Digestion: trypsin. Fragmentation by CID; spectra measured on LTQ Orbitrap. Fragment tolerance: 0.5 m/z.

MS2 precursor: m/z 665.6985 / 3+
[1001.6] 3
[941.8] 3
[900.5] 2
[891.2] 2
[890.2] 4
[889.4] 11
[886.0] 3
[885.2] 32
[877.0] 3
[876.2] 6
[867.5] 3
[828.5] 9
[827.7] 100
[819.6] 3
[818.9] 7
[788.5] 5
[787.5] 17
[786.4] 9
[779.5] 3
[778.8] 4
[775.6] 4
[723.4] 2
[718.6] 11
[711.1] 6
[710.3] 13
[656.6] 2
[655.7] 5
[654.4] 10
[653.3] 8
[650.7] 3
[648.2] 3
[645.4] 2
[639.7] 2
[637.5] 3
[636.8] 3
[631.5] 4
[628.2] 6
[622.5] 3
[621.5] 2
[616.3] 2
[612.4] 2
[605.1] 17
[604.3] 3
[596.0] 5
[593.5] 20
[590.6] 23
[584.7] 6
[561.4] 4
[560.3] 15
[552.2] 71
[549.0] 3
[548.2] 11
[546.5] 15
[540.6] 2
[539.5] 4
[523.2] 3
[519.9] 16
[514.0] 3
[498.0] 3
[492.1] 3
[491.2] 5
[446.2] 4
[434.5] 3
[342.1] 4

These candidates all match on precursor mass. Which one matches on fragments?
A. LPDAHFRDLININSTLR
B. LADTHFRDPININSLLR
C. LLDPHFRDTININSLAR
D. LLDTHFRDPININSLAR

C, which is LLDPHFRDTININSLAR.

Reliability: 99%
Interpreted peaks: 446.2 [y4] | 519.9 [y13 3+] | 548.2 [b9 2+] | 552.2 [y14 3+] | 560.3 [y5] | 561.4 [y5 isotope] | 590.6 [y15 3+] | 605.1 [b10 2+] | 710.3 [y12 2+] | 718.6 [b12 2+] | 723.4 [b6] | 787.5 [y7] | 788.5 [y7 isotope] | 827.7 [y14 2+] | 885.2 [y15 2+] | 900.5 [y8] | 1001.6 [y9]